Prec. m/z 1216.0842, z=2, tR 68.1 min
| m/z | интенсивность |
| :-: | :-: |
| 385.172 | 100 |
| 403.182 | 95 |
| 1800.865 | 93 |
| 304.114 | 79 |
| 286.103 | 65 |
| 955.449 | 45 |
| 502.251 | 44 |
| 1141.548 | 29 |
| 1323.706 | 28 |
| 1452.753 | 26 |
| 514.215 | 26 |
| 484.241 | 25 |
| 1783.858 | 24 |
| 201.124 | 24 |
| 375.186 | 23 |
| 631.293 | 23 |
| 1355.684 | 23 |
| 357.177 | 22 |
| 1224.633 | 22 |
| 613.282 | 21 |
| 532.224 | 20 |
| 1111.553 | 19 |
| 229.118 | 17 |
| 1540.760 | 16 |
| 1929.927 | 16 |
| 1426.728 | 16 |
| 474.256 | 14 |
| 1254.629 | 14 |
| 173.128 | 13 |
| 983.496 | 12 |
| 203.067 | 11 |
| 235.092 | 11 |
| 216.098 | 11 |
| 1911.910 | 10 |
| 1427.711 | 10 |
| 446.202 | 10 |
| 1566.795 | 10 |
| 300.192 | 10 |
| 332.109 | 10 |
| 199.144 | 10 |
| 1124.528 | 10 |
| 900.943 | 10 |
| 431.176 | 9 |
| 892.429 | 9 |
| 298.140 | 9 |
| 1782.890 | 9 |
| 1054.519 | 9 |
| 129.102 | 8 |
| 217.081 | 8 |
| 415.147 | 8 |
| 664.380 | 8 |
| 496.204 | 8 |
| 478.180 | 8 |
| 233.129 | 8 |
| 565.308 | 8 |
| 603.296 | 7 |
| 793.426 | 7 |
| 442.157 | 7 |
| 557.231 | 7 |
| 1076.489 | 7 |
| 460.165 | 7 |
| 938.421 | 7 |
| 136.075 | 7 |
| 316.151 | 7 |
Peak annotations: b4-H2O 385.172, b4 403.182, y16 1800.865, b3 304.114, b3-H2O 286.103, y8 955.449, b5 502.251, y10 1141.548, b5-H2O 484.241, y16-NH3 1783.858, int. TV 201.124, a4 375.186, b6 631.293, y12 1355.684, b6-H2O 613.282, int. VE 229.118, y14 1540.760, y17 1929.927, y13 1426.728, a5 474.256, y11 1254.629, int. TV-CO 173.128, b2 203.067, y2 235.092, int. NT 216.098, y17-H2O 1911.910, int. PYNA 446.202, int. TVV 300.192, y3-NH3 332.109, int. VV 199.144, y10-NH3 1124.528, y16++ 900.943, y16-NH3++ 892.429, int. DTV-H2O 298.140, y9 1054.519, y2-H2O 217.081, y4 478.180, a6 603.296, b10 1076.489, y4-H2O 460.165, y8-NH3 938.421, imm Y 136.075, int. DTV 316.151
Best hit: SDTVVEPYNATLSVHQLVENTD (confidence 0.99)
Formula: C104H163N27O40; Calculated mass: 2430.1551 Da; Error: -0.5 ppm; Bonds covered: 14 of 21; Observed mass: 2430.154 Da; Order taken from the database: S1-D2, P7-Y8, H15-V18, E19-N20, T21-D22

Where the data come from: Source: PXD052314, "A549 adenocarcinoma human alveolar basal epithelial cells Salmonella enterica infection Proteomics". The study covers Escherichia coli and Homo sapiens. Conditions of this sample: strain: A549; material: cells. These peptides were analyzed without prior protease digestion. Instrument: Orbitrap Exploris 480 (fragmentation by HCD).